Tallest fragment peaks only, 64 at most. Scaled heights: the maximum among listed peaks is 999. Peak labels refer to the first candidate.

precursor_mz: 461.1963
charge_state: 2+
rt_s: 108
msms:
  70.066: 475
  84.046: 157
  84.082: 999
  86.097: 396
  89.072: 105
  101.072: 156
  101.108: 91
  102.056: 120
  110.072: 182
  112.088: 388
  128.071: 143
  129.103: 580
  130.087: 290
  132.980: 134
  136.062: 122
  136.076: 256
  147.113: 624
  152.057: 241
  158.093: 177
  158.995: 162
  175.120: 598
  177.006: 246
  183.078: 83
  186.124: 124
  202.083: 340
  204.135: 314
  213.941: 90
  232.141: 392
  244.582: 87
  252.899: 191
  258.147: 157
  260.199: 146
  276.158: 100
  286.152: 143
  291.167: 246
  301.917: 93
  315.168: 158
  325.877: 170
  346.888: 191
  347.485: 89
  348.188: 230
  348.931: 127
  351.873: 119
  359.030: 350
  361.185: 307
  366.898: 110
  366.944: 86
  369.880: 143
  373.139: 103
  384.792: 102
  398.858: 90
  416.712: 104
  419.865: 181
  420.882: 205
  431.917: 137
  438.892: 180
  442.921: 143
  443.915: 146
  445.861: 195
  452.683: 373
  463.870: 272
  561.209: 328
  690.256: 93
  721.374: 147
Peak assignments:
* 175.120 = y1
* 232.141 = y2
* 361.185 = y3
* 286.152 = b2
* 561.209 = b4
* 690.256 = b5
* 158.093 = y1-17
* 452.683 = prec-17^2
* 84.046 = imm(E-18)
* 102.056 = imm(E)
* 112.088 = imm(R-17)
First choice: REC[Carbamidomethyl]DEGR - 0.95
Mods: carbamidomethylation on C3; Molecular formula: C33H56N14O15S; Monoisotopic mass: 920.3770 Da; Explained intensity: 22%; Bonds covered: 4 of 6; Source protein: Cullin-1 (CUL1, Q13616); Protein's organism: Homo sapiens; Precursor neutral mass: 920.378 Da; Residues the ladder does not order: R1-E2, C3-D4

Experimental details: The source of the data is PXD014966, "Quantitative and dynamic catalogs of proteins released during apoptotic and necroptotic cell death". The sample was prepared from Homo sapiens. Sample details: time: 7 h; method: label-free. Proteins were digested with trypsin. Tandem mass spectra were obtained by HCD.